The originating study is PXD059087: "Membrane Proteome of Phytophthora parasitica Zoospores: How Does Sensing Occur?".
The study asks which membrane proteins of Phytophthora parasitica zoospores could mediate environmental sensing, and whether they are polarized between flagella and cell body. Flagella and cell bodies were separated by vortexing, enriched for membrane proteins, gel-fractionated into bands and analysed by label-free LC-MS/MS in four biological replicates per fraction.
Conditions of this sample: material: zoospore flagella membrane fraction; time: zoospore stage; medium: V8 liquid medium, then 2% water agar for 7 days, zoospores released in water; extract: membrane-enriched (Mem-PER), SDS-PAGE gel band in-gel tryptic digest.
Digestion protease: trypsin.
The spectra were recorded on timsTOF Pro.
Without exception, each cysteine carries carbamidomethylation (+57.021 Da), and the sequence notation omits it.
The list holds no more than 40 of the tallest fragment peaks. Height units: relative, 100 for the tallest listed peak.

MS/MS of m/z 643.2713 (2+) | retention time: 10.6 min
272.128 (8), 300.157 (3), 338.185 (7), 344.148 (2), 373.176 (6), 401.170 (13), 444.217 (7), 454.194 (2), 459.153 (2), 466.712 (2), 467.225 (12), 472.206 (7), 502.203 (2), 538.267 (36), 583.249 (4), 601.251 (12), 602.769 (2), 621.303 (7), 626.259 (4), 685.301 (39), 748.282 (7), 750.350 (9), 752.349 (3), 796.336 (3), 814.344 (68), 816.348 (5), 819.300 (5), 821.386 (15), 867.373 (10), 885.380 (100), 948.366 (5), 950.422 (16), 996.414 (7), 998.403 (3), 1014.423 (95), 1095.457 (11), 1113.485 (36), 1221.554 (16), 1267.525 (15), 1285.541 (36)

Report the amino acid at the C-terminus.
R (arginine).

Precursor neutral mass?
Computed: 1284.528 Da. Method: (m/z − 1.00728) × 2.

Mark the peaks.
272.128 is b3, 300.157 is int(VEA), 338.185 is y2, 344.148 is int(DVE), 373.176 is a4, 401.170 is b4, 454.194 is b5-H2O, 467.225 is y3, 472.206 is b5, 538.267 is y4, 601.251 is b6, 621.303 is y5-CH4SO, 685.301 is y5, 748.282 is b7, 750.350 is y6-CH4SO, 796.336 is y6-H2O, 814.344 is y6, 821.386 is y7-CH4SO, 867.373 is y7-H2O, 885.380 is y7, 948.366 is b9, 950.422 is y8-CH4SO, 996.414 is y8-H2O, 1014.423 is y8, 1113.485 is y9, 1285.541 is precursor

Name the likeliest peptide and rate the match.
GDVEAEM(ox)AEYR
Certainty: 99%

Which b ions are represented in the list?
b3, b4, b5, b6, b7 and b9.

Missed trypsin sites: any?
Count: 0.

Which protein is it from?
Amino acid transporter transmembrane domain-containing protein (L914_08008, W2GX66), residues 371 to 381; number of other genes with the same peptide: 1.